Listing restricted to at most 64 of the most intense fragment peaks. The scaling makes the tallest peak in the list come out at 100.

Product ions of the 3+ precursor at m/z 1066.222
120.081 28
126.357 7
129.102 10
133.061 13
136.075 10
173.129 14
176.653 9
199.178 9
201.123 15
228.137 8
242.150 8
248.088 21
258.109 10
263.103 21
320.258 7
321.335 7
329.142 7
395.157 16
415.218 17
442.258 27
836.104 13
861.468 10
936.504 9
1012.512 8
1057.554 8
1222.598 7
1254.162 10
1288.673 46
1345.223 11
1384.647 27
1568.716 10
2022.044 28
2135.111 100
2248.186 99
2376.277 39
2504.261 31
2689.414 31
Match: SIVDYKPNLDLLEQQHQLIQEALIFDN (fairly confident, 90%)
Modifications: none; Molecular formula: C144H226N36O46; Monoisotopic mass: 3195.6452 Da; Cleavages seen: 11 of 26; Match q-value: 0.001; Measured neutral mass: 3195.644 Da; Termini: one end was not made by the enzyme; Order not shown by the fragments: S1-I2, V3-D4, Y5-Q17, E21-A22
Peak annotations: 120.081 = immonium F; 133.061 = y1; 136.075 = immonium Y; 173.129 = a2; 201.123 = b2; 242.150 = int QL; 248.088 = y2; 258.109 = int EQ; 263.103 = int FD; 395.157 = y3; 415.218 = b4; 1288.673 = b22^2; 1345.223 = b23^2; 2022.044 = b17; 2135.111 = b18; 2248.186 = b19; 2376.277 = b20; 2689.414 = b23

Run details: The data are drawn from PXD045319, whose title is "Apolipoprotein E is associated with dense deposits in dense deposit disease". Sample organism: Homo sapiens. The digesting enzyme was trypsin.